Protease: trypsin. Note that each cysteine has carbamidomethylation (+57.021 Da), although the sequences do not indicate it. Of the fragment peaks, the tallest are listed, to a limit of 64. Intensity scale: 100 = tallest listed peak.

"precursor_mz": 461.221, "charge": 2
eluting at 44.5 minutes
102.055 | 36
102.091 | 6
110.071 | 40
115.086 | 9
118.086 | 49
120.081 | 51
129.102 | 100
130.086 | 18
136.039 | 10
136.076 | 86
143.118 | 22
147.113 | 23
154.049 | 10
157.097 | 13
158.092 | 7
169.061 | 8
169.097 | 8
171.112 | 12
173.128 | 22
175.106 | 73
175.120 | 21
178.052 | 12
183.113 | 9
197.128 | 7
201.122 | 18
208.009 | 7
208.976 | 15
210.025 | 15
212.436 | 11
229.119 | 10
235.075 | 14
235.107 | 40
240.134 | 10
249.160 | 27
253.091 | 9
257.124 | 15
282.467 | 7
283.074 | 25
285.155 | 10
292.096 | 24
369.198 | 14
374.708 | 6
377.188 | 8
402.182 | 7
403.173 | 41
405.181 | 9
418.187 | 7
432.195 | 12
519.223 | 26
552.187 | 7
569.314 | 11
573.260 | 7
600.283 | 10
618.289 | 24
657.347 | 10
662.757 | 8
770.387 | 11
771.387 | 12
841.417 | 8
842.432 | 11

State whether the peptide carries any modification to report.
Yes. To report: oxidation on M2.

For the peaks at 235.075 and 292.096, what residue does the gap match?
The match is glycine (G): gap 57.021, residue mass 57.021.

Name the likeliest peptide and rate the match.
SM[Oxidation]GLNVEGV
Match confidence: 99%
Not ruled out: none in contention

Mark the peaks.
102.055 = Imm-E | 118.086 = y1 | 157.097 = y2-H2O | 175.106 = y2 | 235.075 = b2 | 292.096 = b3 | 377.188 = a4 | 405.181 = b4 | 519.223 = b5 | 600.283 = b6-H2O | 618.289 = b6

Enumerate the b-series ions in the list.
b2, b3, b4, b5 and b6.

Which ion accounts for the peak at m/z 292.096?
The ion at m/z 292.096 is b3, corresponding to the first 3 residues (SMG), charge 1+.

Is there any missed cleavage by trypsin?
Zero missed sites.